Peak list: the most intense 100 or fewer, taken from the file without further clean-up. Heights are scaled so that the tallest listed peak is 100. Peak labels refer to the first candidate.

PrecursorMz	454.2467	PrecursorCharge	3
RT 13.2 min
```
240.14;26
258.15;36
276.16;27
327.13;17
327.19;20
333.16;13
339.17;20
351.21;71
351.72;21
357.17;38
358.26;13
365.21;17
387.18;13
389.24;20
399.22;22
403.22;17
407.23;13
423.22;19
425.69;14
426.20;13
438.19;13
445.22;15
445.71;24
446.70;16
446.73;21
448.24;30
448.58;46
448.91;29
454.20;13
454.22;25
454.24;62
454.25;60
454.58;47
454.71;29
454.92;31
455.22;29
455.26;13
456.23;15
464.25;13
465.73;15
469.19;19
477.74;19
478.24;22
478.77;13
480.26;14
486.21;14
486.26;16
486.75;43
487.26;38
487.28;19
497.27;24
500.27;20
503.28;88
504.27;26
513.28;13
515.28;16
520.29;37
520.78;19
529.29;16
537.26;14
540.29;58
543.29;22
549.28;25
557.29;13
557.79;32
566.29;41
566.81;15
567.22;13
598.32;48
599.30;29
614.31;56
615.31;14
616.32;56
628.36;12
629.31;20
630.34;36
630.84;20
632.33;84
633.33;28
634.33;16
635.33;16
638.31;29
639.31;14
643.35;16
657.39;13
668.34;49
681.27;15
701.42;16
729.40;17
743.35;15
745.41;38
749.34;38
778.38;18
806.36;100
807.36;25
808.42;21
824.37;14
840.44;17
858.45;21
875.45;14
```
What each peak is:
m/z 276.16: y2 +EK
m/z 389.24: y3 +L
m/z 503.28: y4 +N
m/z 632.33: y5 +E
m/z 745.41: y6 +L
m/z 566.29: y9++ +KEE
m/z 630.34: y10++ +K
m/z 487.28: b4
m/z 616.32: b5 +E
m/z 729.40: b6 +L
m/z 365.21: b6++
m/z 858.45: b7 +E
m/z 486.75: b8++ +N
m/z 543.29: b9++ +L
m/z 258.15: y2-H2O
m/z 486.26: y4-NH3
m/z 614.31: y5-H2O
m/z 557.29: y9-H2O++
m/z 557.79: y9-NH3++
m/z 598.32: b5-H2O
m/z 599.30: b5-NH3
m/z 840.44: b7-H2O
m/z 477.74: b8-H2O++
m/z 478.24: b8-NH3++
m/z 701.42: a6
m/z 448.24: precursor-H2O+++
m/z 448.58: precursor-NH3+++
m/z 454.24: precursor+++
m/z 339.17: int. LEN-H2O
m/z 357.17: int. LEN
m/z 387.18: int. KEE
m/z 486.21: int. ELEN
m/z 500.27: int. KEEL
m/z 515.28: int. KKEE
m/z 454.58: precursor+++ isotope
m/z 454.92: precursor+++ 2nd isotope
m/z 487.26: b8++ isotope
m/z 615.31: y5-H2O isotope
m/z 630.84: y10++ isotope
m/z 633.33: y5 isotope
m/z 634.33: y5 2nd isotope
Sequence: TKKEELENLEK
Probability correct: 99%
PTMs: none | Mass error: -4.6 ppm | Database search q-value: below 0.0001 | Precursor neutral mass: 1359.718 Da | Residues the ladder does not order: K3-E4, E10-K11

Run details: Origin (species): Flavobacterium sp. F52. Sample conditions: strain: DSM2064 (UW101); material: whole cells; medium: minimal A medium with xyloglucan. enzyme=trypsin. Source instrument: Orbitrap Fusion.